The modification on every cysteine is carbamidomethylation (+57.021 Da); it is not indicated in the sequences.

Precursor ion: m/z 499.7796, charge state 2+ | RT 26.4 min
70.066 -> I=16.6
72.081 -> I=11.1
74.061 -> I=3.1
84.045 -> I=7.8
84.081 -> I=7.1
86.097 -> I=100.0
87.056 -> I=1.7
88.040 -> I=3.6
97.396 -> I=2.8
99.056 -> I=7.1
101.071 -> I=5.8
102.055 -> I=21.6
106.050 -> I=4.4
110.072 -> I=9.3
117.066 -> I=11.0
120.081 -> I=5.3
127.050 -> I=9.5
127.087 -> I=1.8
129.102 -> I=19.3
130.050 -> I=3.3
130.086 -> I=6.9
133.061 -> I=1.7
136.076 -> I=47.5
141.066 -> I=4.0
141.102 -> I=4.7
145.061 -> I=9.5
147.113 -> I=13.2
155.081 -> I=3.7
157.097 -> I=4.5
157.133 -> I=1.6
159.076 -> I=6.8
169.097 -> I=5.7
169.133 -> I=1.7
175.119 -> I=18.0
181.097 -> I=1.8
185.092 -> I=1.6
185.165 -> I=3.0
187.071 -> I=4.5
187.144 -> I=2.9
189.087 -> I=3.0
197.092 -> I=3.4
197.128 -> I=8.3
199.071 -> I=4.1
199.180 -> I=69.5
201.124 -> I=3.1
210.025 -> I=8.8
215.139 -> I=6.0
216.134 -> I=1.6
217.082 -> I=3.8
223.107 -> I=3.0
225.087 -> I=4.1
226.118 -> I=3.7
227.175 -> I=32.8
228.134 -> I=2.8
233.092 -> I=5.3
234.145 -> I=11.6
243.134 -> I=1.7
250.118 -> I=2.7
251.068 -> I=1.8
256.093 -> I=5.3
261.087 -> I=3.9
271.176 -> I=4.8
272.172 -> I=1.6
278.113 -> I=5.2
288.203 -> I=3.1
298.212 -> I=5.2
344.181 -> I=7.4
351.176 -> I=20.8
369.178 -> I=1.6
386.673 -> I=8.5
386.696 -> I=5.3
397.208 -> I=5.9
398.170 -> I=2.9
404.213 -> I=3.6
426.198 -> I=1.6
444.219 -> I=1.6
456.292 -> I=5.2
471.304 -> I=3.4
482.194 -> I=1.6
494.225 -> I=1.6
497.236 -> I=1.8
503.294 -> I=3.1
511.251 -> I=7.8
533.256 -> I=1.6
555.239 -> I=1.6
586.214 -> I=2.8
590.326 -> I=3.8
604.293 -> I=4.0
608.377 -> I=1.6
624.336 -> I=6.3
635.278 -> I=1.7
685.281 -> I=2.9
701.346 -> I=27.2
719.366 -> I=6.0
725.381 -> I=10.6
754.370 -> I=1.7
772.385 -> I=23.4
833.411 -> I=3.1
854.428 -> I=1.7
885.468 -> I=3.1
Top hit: IIAPAEQEK (confidence 99%)
Monoisotopic mass: 997.5444 Da
Matched intensity: 52%
Bonds covered: 7 of 8
From protein: SH3 domain-containing protein (PLOB_00041160, A0ABN8PF50)
Protein positions: 149-157
Protein's organism: Porites lobata
Order taken from the database: Q7-E8
Fragment ions: 147.113 y1 | 404.213 y3 | 533.256 y4 | 604.293 y5 | 701.346 y6 | 351.176 y6^2+ | 772.385 y7 | 386.696 y7^2+ | 885.468 y8 | 227.175 b2 | 298.212 b3 | 129.102 y1-18 | 130.086 y1-17 | 754.370 y7-18 | 199.180 a2 | 141.102 int AP-28 | 169.097 int AP | 369.178 int APAE | 426.198 int PAEQ | 555.239 int PAEQE | 70.066 immonium P | 84.045 immonium E-18 | 84.081 immonium K-17 | 86.097 immonium L/I | 101.071 immonium Q | 102.055 immonium E
Looks chimeric with: GSETLNYSK (2+), giving 145.061 b2 | 234.145 y2 | 397.208 y3 | 511.251 y4 | 624.336 y5 | 725.381 y6 | 854.428 y7

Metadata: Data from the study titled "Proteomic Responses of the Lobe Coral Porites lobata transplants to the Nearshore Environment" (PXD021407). Sampled organism(s): Porites lobata. Experimental condition: material: coral fragment; extract: host S9 post-mitochondrial protein fraction, tryptic digest. Digestion was done with trypsin. Recorded with HCD fragmentation (instrument: Q Exactive).